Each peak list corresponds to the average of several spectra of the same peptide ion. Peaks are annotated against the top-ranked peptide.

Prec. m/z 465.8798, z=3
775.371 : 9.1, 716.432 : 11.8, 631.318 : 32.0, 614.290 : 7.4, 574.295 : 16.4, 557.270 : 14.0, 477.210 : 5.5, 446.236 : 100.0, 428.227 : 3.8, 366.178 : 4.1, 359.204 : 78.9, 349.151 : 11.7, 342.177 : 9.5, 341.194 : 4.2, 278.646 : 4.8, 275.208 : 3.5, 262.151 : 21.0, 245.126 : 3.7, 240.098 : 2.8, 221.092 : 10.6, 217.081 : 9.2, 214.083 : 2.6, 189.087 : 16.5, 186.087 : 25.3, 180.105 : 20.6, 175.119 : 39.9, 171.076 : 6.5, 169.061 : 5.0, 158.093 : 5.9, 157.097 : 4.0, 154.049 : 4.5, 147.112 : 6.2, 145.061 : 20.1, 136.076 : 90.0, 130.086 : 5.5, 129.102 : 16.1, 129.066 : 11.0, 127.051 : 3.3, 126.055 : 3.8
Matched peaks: 446.236 y4 | 136.076 imm(Y) | 359.204 y3 | 175.119 y1 | 631.318 y6 | 186.087 int GQ | 262.151 y2 | 180.105 y3²⁺ | 145.061 int GS | 574.295 y5 | 557.270 y5-NH3 | 349.151 b3 | 221.092 b2 | 342.177 y3-NH3 | 775.371 y8 | 614.290 y6-NH3 | 158.093 y1-NH3 | 477.210 b4 | 278.646 y5-H2O²⁺ | 341.194 y3-H2O | 428.227 y4-H2O | 245.126 y2-NH3 | 127.051 int GS-H2O
Call: YGQQGSGSGQSPSR - confident, 99%
Modifications: none
Share of listed intensity explained: 83%
From protein: Hornerin (HRNR, Q86YZ3)
Residues the ladder does not order: Y1-G2, G5-S6, G7-S8

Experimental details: The sample comes from Homo sapiens. Fragment ions were generated by HCD.